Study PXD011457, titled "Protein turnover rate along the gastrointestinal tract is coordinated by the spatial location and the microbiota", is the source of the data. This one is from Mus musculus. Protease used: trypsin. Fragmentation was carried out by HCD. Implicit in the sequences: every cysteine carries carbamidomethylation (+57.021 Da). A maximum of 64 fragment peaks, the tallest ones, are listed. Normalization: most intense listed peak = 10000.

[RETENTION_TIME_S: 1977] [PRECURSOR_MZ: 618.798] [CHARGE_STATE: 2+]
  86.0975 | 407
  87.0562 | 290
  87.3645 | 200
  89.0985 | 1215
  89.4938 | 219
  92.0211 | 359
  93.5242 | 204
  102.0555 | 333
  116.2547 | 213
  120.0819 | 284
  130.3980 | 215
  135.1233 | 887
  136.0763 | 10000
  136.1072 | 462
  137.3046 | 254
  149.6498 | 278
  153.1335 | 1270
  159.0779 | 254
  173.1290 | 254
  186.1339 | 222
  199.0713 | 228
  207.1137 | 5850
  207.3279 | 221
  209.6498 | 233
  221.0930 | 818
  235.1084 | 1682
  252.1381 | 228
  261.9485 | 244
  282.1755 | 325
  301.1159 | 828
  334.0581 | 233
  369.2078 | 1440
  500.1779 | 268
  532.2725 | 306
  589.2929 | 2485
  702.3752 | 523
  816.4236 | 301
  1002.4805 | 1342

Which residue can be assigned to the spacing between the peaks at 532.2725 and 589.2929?
Gap of 57.0204 observed, consistent with residue mass 57.0215 for glycine (G).

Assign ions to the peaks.
y1 +K[+6.0201] = 153.13 | y2 +E = 282.18 | y3 +S = 369.21 | y4 +Y = 532.27 | y5 +G = 589.29 | y6 +I = 702.38 | y7 +N = 816.42 | y9 +GE = 1002.48 | b2 +AY = 235.11 | y1-H2O = 135.12 | y1-NH3 = 136.11 | a2 = 207.11 | internal YG = 221.09 | internal GEN = 301.12 | immonium L/I = 86.10 | immonium N = 87.06 | immonium E = 102.06 | immonium Y = 136.08

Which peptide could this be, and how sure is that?
AYGENIGYSEK[+6.0201], confident